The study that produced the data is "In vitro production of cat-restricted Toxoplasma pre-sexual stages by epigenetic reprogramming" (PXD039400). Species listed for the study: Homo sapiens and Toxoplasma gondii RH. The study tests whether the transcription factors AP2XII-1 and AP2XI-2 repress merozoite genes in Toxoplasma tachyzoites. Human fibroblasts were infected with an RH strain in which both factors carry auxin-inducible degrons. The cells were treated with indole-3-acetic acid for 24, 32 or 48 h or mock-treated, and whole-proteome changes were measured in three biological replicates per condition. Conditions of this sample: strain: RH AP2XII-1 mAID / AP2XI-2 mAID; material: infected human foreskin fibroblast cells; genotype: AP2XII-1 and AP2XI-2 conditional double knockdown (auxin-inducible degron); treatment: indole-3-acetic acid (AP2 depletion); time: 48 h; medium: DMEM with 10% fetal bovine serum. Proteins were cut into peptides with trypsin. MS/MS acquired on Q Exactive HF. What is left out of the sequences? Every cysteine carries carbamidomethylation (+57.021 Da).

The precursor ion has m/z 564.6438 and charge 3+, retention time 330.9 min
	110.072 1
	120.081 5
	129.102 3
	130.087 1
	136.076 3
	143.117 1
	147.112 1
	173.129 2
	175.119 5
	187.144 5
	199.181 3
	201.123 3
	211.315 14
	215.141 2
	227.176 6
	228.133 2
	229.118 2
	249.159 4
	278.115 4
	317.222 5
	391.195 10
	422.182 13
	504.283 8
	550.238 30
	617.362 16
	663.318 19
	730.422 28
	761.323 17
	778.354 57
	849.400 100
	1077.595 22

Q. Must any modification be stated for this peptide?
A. No, none to report.

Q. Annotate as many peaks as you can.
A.
ion	m/z
y(1)	175.119
y(3)	422.182
y(4)	550.238
y(5)	663.318
y(6)	778.354
y(7)	849.400
b(2)	227.176
b(5)	617.362
y(6)-NH3	761.323
a(2)	199.181
internal-DL-CO	201.123
internal-NL	228.133
internal-DL	229.118
internal-YN	278.115
internal-LYN	391.195
internal-LLYN	504.283
imm(Y)	136.076

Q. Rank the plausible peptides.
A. ILLYNLLADLQSCR, 0.99

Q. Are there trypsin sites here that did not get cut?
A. No missed cleavages.

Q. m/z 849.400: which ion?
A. The peak at m/z 849.400 comes from y(7), that is, the last 7 residues (ADLQSCR), charge 1+.

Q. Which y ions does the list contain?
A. y1, y3, y4, y5, y6 and y7.